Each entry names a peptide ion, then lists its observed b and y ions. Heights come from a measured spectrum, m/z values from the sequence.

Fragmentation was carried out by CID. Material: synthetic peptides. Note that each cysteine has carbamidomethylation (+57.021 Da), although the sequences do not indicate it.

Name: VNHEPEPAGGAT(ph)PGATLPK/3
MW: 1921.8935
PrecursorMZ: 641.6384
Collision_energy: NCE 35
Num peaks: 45
229.65 1 y4^2+
240.61 1 b4^2+
244.17 8 y2
342.21 4 y7^2+
351.18 2 b3
353.66 2 b6^2+
357.25 5 y3
402.19 9 b7^2+
432.71 3 y8^2+
437.71 11 b8^2+
458.30 6 y4
466.22 4 b9^2+
468.23 3 y9^2+
480.22 4 b4
494.73 10 b10^2+
496.74 8 y10^2+
525.26 16 y11^2+
529.33 4 y5
530.25 14 b11^2+
560.77 9 y12^2+
577.27 5 b5
586.36 4 y6
609.30 100 y13^2+
620.75 10 b12^2+
669.28 2 b13^2+
673.82 2 y14^2+
683.41 25 y7
697.79 3 b14^2+
706.32 15 b6
722.35 4 y15^2+
733.31 4 b15^2+
783.83 3 b16^2+
803.37 2 b7
840.37 12 b17^2+
855.40 3 y17^2+
864.42 5 y8
874.41 10 b8
888.90 2 b18^2+
931.43 5 b9
935.46 4 y9
988.45 3 b10
992.48 2 y10
1049.50 5 y11
1059.49 3 b11
1120.54 1 y12

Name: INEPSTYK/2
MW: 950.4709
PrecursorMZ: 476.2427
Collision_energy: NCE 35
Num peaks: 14
147.11 2 y1
228.13 35 b2
298.16 2 y5^2+
310.18 15 y2
357.18 38 b3
411.22 5 y3
419.70 20 y7^2+
454.23 7 b4
498.26 4 y4
595.31 100 y5
642.31 5 b6
724.35 75 y6
805.37 3 b7
838.39 31 y7

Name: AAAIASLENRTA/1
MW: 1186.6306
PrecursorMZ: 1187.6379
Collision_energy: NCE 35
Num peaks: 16
347.20 1 y3
398.24 2 b5
461.25 39 y4
485.27 3 b6
590.29 3 y5
598.36 3 b7
703.37 7 y6
727.40 5 b8
790.41 10 y7
841.44 3 b9
861.44 8 y8
974.53 7 y9
997.54 69 b10
1045.56 9 y10
1098.59 35 b11
1116.60 100 y11

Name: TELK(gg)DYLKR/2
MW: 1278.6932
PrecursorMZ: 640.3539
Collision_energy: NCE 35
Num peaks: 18
231.10 8 b2
303.21 6 y2
344.18 3 b3
416.30 7 y3
468.77 16 y6^2+
489.25 1 b7^2+
525.31 100 y7^2+
553.30 1 b8^2+
579.36 32 y4
586.32 8 b4
589.83 7 y8^2+
694.39 37 y5
701.35 10 b5
864.41 3 b6
936.53 21 y6
977.49 8 b7
1049.61 14 y7
1105.59 4 b8

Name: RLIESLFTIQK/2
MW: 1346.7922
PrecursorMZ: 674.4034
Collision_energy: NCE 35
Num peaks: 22
270.19 2 b2
275.17 18 y2
383.28 5 b3
388.26 13 y3
430.26 3 b7^2+
480.78 14 b8^2+
489.30 17 y4
512.32 24 b4
537.32 1 b9^2+
599.35 10 b5
601.35 2 b10^2+
636.37 15 y5
712.44 38 b6
749.46 3 y6
836.49 16 y7
859.50 52 b7
960.55 61 b8
965.53 3 y8
1073.64 100 b9
1078.61 4 y9
1191.70 6 y10
1201.69 55 b10

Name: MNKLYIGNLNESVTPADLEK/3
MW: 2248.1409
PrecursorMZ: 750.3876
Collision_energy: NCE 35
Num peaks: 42
244.14 2 b4^2+
336.68 2 y6^2+
374.19 4 b3
387.21 5 y7^2+
389.24 3 y3
467.74 2 b8^2+
480.26 1 y9^2+
487.27 6 b4
504.27 3 y4
524.29 6 b9^2+
544.78 3 y10^2+
575.30 3 y5
581.31 3 b10^2+
601.80 7 y11^2+
645.83 15 b11^2+
650.33 7 b5
658.34 9 y12^2+
672.36 57 y6
689.35 17 b12^2+
715.36 6 y13^2+
738.88 24 b13^2+
763.42 12 b6
773.40 100 y7
789.40 27 b14^2+
800.41 5 y15^2+
820.44 4 b7
837.93 1 b15^2+
872.47 24 y8
873.45 12 b16^2+
930.96 4 b17^2+
934.48 7 b8
938.49 4 y17^2+
959.50 27 y9
987.50 3 b18^2+
1002.54 1 y18^2+
1047.57 8 b9
1052.03 4 b19^2+
1059.56 2 y19^2+
1088.55 8 y10
1161.61 2 b10
1202.59 5 y11
1290.65 1 b11

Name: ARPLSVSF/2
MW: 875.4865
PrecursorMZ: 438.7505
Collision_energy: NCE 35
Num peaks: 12
166.09 60 y1
228.15 20 b2
253.12 84 y2
312.70 1 b6^2+
325.20 1 b3
352.19 14 y3
356.21 43 b7^2+
403.23 2 y7^2+
525.31 13 b5
624.38 100 b6
649.36 32 y6
711.41 93 b7